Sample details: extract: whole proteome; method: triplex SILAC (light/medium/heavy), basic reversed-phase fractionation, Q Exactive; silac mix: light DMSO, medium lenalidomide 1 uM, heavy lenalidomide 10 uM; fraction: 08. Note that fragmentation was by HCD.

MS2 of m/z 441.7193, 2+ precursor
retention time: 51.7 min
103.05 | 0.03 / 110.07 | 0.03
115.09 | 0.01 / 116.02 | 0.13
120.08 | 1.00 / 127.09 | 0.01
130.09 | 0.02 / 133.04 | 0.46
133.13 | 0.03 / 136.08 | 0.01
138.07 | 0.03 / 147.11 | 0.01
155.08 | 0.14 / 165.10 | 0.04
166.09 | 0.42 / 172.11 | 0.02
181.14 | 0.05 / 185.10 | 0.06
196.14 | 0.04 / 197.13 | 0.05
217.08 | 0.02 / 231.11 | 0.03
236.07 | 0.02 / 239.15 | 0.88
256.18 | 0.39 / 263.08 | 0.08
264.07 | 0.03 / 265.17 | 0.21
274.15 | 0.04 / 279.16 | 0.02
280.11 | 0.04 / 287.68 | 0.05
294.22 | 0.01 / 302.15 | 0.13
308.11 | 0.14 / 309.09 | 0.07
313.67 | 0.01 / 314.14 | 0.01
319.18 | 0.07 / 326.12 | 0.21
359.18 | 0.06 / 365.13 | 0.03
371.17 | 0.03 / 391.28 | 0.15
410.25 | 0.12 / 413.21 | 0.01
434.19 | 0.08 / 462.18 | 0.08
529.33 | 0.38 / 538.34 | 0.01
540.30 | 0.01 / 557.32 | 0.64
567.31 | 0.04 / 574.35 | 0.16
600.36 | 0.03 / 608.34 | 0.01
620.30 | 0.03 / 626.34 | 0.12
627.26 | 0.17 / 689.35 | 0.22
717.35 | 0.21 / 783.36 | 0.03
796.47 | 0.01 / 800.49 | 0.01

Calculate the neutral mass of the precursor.
The neutral mass is 881.424 Da, from (m/z − 1.00728) × 2.

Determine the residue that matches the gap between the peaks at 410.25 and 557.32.
Gap of 147.07 observed, consistent with residue mass 147.07 for phenylalanine (F).

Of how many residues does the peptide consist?
7 residues.

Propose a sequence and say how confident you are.
VRPGFC(cam)F
Estimated confidence: 0.95
Other possibilities: none

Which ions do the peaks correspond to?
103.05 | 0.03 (?) / 110.07 | 0.03 (?)
115.09 | 0.01 (?) / 116.02 | 0.13 (?)
120.08 | 1.00 (F immonium) / 127.09 | 0.01 (int(PG-CO))
130.09 | 0.02 (?) / 133.04 | 0.46 (C(cam) immonium)
133.13 | 0.03 (?) / 136.08 | 0.01 (?)
138.07 | 0.03 (?) / 147.11 | 0.01 (?)
155.08 | 0.14 (int(PG)) / 165.10 | 0.04 (?)
166.09 | 0.42 (y1) / 172.11 | 0.02 (?)
181.14 | 0.05 (?) / 185.10 | 0.06 (?)
196.14 | 0.04 (?) / 197.13 | 0.05 (?)
217.08 | 0.02 (?) / 231.11 | 0.03 (?)
236.07 | 0.02 (?) / 239.15 | 0.88 (b2-NH3)
256.18 | 0.39 (b2) / 263.08 | 0.08 (?)
264.07 | 0.03 (?) / 265.17 | 0.21 (?)
274.15 | 0.04 (?) / 279.16 | 0.02 (b5(2+))
280.11 | 0.04 (?) / 287.68 | 0.05 (?)
294.22 | 0.01 (?) / 302.15 | 0.13 (int(PGF))
308.11 | 0.14 (y2-H2O) / 309.09 | 0.07 (?)
313.67 | 0.01 (?) / 314.14 | 0.01 (?)
319.18 | 0.07 (?) / 326.12 | 0.21 (y2)
359.18 | 0.06 (b6(2+)) / 365.13 | 0.03 (int(GFC(cam)))
371.17 | 0.03 (?) / 391.28 | 0.15 (?)
410.25 | 0.12 (b4) / 413.21 | 0.01 (?)
434.19 | 0.08 (?) / 462.18 | 0.08 (int(PGFC(cam)))
529.33 | 0.38 (a5) / 538.34 | 0.01 (?)
540.30 | 0.01 (b5-NH3) / 557.32 | 0.64 (b5)
567.31 | 0.04 (?) / 574.35 | 0.16 (?)
600.36 | 0.03 (?) / 608.34 | 0.01 (?)
620.30 | 0.03 (?) / 626.34 | 0.12 (?)
627.26 | 0.17 (y5) / 689.35 | 0.22 (a6)
717.35 | 0.21 (b6) / 783.36 | 0.03 (y6)
796.47 | 0.01 (?) / 800.49 | 0.01 (?)

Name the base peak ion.
That peak, m/z 120.08, is F immonium: the immonium ion of phenylalanine.

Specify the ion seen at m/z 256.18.
Identity of m/z 256.18: b2 - the first 2 residues (VR), charge 1+.

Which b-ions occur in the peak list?
b2, b4, b5 and b6.